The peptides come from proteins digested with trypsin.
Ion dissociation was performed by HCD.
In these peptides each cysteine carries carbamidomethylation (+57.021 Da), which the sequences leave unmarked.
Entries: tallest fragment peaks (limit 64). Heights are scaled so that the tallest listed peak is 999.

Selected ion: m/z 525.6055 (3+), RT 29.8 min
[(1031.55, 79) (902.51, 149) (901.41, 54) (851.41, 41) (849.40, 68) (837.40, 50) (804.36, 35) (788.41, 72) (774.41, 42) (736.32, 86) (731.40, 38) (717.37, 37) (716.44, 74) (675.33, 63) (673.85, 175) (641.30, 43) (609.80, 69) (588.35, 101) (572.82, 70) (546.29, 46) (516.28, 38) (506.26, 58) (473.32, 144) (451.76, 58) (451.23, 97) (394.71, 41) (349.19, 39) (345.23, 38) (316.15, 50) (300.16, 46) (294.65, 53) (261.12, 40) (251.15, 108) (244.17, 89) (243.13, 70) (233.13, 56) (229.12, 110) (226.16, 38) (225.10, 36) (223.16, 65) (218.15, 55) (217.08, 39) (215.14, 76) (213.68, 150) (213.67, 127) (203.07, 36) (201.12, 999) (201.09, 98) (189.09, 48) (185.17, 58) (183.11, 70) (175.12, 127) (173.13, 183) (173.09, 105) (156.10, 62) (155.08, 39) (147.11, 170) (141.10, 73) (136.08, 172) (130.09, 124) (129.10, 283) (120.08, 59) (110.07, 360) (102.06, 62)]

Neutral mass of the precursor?
With 1.00728 as the proton mass, (m/z − 1.00728) × 3 = 1573.795 Da.

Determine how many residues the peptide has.
It contains 14 residues.

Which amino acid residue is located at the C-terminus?
The residue is lysine (K).

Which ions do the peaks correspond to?
147.11 (y1); 473.32 (y4); 588.35 (y5); 716.44 (y6); 902.51 (y8); 451.76 (y8^2); 1031.55 (y9); 516.28 (y9^2); 572.82 (y10^2); 673.85 (y12^2); 229.12 (b2); 316.15 (b3); 129.10 (y1-18); 130.09 (y1-17); 201.12 (a2); 300.16 (IEG internal); 102.06 (imm(E))

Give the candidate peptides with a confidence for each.
  DISDIEGEKDGIRK - 0.99
Probable co-eluting peptide: HLAEHSPYYEAMK, 3+, precursor 525.91. Ions: 251.15 (b2); 349.19 (y3); 451.23 (b4); 641.30 (y5); 804.36 (y6); 901.41 (y7)